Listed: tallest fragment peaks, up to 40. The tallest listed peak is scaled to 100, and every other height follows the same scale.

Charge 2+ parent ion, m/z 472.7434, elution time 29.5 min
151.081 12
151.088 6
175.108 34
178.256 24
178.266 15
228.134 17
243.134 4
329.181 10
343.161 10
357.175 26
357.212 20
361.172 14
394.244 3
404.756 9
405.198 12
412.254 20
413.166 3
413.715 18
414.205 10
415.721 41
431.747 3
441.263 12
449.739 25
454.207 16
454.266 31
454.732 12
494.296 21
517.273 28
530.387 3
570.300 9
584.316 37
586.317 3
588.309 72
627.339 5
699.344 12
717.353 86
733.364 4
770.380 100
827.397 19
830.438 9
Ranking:
1. GGIEARGEGV [0.99]
Formula: C38H65N13O15 | Calculated mass: 943.4723 Da | Mass error: -0.1 ppm | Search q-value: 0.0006
Annotation: 175.108 [y2]; 361.172 [y4]; 517.273 [y5]; 588.309 [y6]; 717.353 [y7]; 830.438 [y8]; 415.721 [y8²⁺]; 228.134 [b3]; 357.175 [b4]; 584.316 [b6]; 770.380 [b8]; 827.397 [b9]; 414.205 [b9²⁺]; 343.161 [y4-H2O]; 570.300 [y6-H2O]; 699.344 [y7-H2O]; 405.198 [b9-H2O²⁺]; 329.181 [a4]; 243.134 [IE internal]

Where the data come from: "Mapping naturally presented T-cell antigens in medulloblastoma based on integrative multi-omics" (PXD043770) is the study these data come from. The sample under study is from Homo sapiens. Sample conditions: material: brain tumor tissue; clinical group: medulloblastoma; extract: HLA class I immunoprecipitation (W6/32). The peptides went into the measurement without being digested by a protease. Mass spectrometer: Orbitrap Fusion Lumos. Fragmentation method: CID.